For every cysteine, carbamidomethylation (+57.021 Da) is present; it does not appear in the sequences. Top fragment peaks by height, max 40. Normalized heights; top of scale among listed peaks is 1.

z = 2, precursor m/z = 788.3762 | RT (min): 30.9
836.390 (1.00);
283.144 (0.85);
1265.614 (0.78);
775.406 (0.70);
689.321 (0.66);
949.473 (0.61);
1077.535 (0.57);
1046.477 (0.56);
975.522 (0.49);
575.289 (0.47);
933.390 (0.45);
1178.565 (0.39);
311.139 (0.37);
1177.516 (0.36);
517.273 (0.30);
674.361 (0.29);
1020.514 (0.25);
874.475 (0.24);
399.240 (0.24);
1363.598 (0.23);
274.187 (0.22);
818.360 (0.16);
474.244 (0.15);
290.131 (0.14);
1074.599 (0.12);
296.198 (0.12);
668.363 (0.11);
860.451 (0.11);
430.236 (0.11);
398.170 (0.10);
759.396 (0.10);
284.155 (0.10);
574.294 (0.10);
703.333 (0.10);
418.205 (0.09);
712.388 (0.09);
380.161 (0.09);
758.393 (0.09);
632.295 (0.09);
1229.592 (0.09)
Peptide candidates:
1) YFSTGALFGDVGDAR (near certain, 99%)
Modifications: none | Precursor error: +0.8 ppm | Matched intensity: 48% | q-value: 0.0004 | Source protein: Luciferase-like monooxygenase family protein (MXAN_3937, Q1D5F6) | Protein's organism: Myxococcus xanthus | Neutral mass: 1574.738 Da | Stretches of unproven order: Y1-F2, G12-R15
Interpreted peaks: 283.14 [a2+], 311.14 [b2+], 380.16 [b3-H2O+], 398.17 [b3+], 418.21 [y4+], 517.27 [y5+], 632.30 [y6+], 689.32 [y7+], 836.39 [y8+], 949.47 [y9+], 1020.51 [y10+], 1077.54 [y11+], 1265.61 [y13+]

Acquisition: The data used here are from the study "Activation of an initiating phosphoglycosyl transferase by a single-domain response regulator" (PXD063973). The origin of the sample is Myxococcus xanthus DK 1622. Cells grown exponentially in 1% CTT broth; whole-cell SLS lysis, trypsin digest and DIA, or biotin labelling, streptavidin pull-down and on-bead digest with DDA; nanoLC C18, Orbitrap Exploris 480, HCD. Conditions of this sample: strain: DK1622 background; material: cells. The protease here was trypsin. How were the spectra acquired? On Orbitrap Exploris 480, using HCD.